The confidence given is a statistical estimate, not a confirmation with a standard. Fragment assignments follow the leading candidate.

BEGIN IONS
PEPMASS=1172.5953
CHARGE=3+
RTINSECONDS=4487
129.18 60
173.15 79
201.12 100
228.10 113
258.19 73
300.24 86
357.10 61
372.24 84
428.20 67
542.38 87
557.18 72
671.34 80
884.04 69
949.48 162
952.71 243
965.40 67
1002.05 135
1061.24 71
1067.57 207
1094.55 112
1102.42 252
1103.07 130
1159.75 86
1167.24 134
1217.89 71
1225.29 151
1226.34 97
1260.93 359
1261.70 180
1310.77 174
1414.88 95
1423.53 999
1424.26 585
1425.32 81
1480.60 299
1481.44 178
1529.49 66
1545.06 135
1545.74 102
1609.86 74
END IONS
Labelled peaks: 1423.53: y25^2; 1260.93: y22^2; 1480.60: y26^2; 1102.42: y19^2; 952.71: y16^2; 1067.57: b10; 949.48: y25^3; 1225.29: y21^2; 1545.06: y27^2; 1002.05: y17^2; 201.12: b2; 300.24: b3; 1159.75: y20^2; 372.24: y6^2; 671.34: b6; 173.15: a2; 557.18: b5; 884.04: y15^2; 428.20: b4
Rank 1: SLVQENPEVAMDSIVHMTQHISPTQRAEIVR, 90%
Modified residues: none
Precursor mass error: -0.6 ppm
Explained intensity: 58%
Cleavages seen: 13 of 30
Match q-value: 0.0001
Protein match: acetyl-CoA carboxylase (acaca.S, A0A1L8H7I7)
Species: Xenopus laevis
Neutral mass: 3514.764 Da

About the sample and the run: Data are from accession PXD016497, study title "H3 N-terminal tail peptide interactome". Sampled organism(s): Xenopus laevis. Enzyme used for proteolysis: trypsin. The instrument in this experiment was Orbitrap Fusion; ions were fragmented by HCD. MS2 resolution: low (0.5 m/z tolerance).